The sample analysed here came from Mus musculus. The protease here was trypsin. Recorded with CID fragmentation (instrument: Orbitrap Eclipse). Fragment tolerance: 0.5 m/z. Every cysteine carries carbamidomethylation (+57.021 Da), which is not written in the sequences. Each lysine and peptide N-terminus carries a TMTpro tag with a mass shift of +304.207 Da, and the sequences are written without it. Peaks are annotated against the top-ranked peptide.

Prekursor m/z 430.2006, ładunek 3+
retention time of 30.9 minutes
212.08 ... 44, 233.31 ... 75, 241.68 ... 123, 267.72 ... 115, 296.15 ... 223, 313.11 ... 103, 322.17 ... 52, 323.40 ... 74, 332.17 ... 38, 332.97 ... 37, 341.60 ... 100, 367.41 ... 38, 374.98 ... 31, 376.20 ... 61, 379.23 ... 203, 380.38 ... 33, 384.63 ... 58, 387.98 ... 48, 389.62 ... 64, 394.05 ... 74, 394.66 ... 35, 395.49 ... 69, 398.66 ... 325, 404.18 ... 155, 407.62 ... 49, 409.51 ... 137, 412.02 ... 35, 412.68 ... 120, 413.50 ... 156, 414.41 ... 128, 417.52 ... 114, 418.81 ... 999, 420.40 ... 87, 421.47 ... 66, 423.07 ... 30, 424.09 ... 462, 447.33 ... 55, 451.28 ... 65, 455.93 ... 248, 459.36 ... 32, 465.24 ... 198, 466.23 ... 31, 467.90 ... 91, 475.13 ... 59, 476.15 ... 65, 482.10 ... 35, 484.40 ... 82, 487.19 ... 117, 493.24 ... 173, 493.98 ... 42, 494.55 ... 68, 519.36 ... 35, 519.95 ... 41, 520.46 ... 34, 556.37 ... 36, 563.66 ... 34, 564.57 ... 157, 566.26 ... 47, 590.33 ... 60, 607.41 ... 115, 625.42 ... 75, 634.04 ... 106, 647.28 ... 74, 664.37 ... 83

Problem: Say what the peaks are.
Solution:
- 322.17: y2 +FR
- 379.23: y3 +G
- 493.24: y4 +N
- 607.41: y5 +N
- 664.37: y6 +G
- 412.68: y7++ +C
- 465.24: b1 +C
- 398.66: b4++ +CGN
- 455.93: b5++ +N
- 484.40: b6++ +G
- 424.09: prec-H2O+++
- 380.38: y3 isotope
- 466.23: b1 isotope

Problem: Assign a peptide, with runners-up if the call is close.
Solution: CCGNNGFR
Posterior probability: 99%
Alternatives: none found

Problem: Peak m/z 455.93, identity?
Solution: mz=455.93; ion=b5++; description=the first 5 residues (CCGNN), charge 2+

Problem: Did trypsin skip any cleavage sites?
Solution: No.